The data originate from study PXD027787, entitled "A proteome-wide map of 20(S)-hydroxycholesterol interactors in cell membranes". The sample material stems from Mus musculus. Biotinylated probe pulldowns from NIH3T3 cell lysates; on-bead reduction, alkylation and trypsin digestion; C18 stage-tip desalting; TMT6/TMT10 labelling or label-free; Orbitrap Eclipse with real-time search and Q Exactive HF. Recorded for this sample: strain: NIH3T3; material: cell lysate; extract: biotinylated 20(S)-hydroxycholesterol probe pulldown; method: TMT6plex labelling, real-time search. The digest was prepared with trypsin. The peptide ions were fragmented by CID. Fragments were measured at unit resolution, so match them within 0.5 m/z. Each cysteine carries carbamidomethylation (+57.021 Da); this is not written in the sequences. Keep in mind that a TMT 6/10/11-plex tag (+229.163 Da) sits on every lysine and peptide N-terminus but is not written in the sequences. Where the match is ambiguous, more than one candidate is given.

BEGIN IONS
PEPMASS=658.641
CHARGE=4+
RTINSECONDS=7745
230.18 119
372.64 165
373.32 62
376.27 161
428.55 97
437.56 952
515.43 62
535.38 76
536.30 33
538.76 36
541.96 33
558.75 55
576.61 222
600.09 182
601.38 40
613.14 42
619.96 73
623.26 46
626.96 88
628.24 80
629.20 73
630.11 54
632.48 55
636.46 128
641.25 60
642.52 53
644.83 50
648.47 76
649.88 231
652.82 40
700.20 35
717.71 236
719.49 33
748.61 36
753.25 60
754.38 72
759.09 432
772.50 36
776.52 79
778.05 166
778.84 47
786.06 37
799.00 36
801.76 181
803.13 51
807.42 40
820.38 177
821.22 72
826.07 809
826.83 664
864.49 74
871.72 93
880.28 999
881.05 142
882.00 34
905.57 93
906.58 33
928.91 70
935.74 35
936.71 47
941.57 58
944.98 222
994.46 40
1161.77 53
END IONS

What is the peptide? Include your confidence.
AAYLQENGKPLDEVLRK (secure, 99%)

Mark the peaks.
376.27: y1 | 437.56: y5 2+ | 515.43: y2-NH3 | 535.38: b3 | 536.30: b3 M+1 | 576.61: y11 3+ | 600.09: y8 2+ | 648.47: b4 | 717.71: b9 2+ | 776.52: b5 | 880.28: b12 2+ | 905.57: b6 | 906.58: b6 M+1 | 944.98: b13 2+

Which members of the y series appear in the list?
y1, y5, y8 and y11.